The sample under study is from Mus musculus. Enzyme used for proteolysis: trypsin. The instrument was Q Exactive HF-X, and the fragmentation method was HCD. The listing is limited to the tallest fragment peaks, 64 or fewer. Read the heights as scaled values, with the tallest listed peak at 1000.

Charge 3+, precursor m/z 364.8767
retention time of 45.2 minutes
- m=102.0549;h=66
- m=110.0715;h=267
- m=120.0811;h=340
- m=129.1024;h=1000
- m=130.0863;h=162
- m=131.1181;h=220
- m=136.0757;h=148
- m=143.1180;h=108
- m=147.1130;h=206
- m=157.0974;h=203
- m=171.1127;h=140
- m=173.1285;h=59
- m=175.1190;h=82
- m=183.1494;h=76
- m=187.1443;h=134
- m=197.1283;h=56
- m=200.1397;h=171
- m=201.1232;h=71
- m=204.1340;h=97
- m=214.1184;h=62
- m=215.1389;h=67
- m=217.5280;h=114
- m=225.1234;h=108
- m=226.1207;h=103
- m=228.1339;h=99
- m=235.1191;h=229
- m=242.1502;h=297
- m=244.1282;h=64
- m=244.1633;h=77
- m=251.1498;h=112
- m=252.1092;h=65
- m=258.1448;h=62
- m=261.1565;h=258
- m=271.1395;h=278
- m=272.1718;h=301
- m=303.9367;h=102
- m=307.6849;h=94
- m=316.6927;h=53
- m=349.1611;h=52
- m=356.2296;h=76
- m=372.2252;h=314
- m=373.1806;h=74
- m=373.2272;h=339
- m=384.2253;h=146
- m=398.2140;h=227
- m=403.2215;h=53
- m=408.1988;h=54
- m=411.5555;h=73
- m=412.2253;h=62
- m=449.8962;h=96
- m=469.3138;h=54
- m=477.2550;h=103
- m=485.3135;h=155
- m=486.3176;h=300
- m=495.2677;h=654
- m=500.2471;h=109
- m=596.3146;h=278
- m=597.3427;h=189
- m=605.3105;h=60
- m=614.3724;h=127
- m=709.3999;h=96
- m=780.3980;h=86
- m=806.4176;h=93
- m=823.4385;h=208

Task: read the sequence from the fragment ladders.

For the precursor at m/z 364.8767 in charge state 3+, the neutral mass is 1091.608 Da.

y ions read from the C-terminal end; the starting point is water plus a proton (19.018):
y1 147.1130: +128.0952 = K
y2 261.1565: +114.0435 = N
y3 398.2140: +137.0575 = H
y4 495.2677: +97.0537 = P
y5 596.3146: +101.0469 = T
y6 709.3999: +113.0853 = L/I
y7 823.4385: +114.0386 = N
MH+ - last y ion: 269.18 = a mass that would fit L/I + R

Reading the b ions from the N-terminus, with a proton (1.007) as the start:
b2 171.1127: +170.1054 = a mass that would fit A + V, or G + L/I
b4 384.2253: +213.1126 = a mass that would fit G + R, or N + V

From b 171.1127, y 823.4385 and the neutral mass: 99.07 = V

What the steps support is [170.1054]VNLTPHNK; they leave the rest open. Each L may be isoleucine.

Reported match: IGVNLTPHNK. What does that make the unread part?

170.1054 Da is IG, whose residues add up to 170.106.
Total: 1091.609 Da calculated, 1091.608 Da from the precursor.

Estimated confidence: confident, 99%
Peak labels:
110.0715  immonium H
129.1024  y1-18
130.0863  y1-17
143.1180  a2
147.1130  y1
171.1127  b2
244.1282  y2-17
261.1565  y2
271.1395  int(GVN)
349.1611  int(PHN)
356.2296  a4
384.2253  b4
398.2140  y3
403.2215  y7-18^2+
412.2253  y7^2+
477.2550  y4-18
495.2677  y4
596.3146  y5
709.3999  y6
806.4176  y7-17
823.4385  y7